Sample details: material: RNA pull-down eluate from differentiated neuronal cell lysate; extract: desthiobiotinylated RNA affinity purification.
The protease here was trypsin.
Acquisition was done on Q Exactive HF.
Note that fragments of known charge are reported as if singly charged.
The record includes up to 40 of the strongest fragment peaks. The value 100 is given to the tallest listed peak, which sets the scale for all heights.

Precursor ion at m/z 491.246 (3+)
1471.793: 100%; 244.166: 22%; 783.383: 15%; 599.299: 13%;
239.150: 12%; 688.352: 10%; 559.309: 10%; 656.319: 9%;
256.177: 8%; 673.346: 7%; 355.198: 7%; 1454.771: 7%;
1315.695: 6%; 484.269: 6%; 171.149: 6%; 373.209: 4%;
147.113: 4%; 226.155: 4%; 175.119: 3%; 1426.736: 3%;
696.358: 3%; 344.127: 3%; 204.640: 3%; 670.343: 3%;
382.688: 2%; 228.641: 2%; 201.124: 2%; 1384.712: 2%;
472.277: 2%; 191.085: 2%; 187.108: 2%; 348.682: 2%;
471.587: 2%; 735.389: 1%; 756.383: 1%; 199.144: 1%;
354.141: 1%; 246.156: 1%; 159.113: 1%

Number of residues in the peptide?
It has 13 residues.

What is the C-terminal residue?
K (lysine).

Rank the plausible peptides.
{"VRPMDGQESVEPK": 0.99}

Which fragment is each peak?
147.113 [y1+] | 187.108 [y3++] | 226.155 [y2-H2O+] | 239.150 [b2-NH3+] | 244.166 [y2+] | 256.177 [b2+] | 344.127 [PMD internal] | 355.198 [y3-H2O+] | 373.209 [y3+] | 472.277 [y4+] | 484.269 [b4+] | 559.309 [y5+] | 599.299 [b5+] | 656.319 [b6+] | 670.343 [y6-H2O+] | 688.352 [y6+]

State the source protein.
AF4/FMR2 family member 4 (Aff4, Q9ESC8), residues 252 to 264.

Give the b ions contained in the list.
b2, b4, b5 and b6.